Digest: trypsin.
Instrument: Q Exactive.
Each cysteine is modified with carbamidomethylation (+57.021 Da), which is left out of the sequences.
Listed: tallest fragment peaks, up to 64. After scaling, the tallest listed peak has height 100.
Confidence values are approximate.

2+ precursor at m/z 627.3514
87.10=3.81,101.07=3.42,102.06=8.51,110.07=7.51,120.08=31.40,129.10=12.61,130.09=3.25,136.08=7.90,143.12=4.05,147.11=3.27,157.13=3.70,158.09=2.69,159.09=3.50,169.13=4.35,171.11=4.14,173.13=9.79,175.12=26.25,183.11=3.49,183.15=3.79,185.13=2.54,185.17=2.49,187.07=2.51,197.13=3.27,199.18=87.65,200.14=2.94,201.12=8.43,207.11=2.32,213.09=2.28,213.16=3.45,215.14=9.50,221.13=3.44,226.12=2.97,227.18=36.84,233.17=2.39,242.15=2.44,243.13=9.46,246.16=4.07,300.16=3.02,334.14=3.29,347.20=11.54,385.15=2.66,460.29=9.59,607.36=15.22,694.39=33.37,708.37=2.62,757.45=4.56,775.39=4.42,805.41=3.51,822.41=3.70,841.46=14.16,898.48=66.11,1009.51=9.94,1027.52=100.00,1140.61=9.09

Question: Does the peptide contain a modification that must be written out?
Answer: No, none to report.

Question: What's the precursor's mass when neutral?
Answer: 1252.688 Da, i.e. (m/z − 1.00728) × 2.

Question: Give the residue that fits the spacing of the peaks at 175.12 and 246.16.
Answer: Gap 71.04: alanine (A), residue mass 71.04.

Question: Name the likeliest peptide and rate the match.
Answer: LLEGFSFLTAR
Reliability: near certain

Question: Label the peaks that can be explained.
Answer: y9 = 1027.52 | a2 = 199.18 | y8 = 898.48 | b2 = 227.18 | y6 = 694.39 | imm. F = 120.08 | y1 = 175.12 | y5 = 607.36 | y7 = 841.46 | y3 = 347.20 | y9-H2O = 1009.51 | y4 = 460.29 | int. LT = 215.14 | int. LE = 243.13 | y10 = 1140.61 | imm. E = 102.06 | y2 = 246.16 | int. EGF = 334.14 | int. LT-H2O = 197.13 | int. LEG = 300.16 | y1-NH3 = 158.09 | int. EG = 187.07

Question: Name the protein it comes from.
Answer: Type VI secretion system (tssF-6, A0AAE8T1Q6, Burkholderia cepacia), residues 49 to 59 (shared; other genes: 18).

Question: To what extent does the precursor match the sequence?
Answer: The mass error is +5.3 ppm, as the calculated m/z is 627.3481.

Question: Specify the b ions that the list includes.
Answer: b2.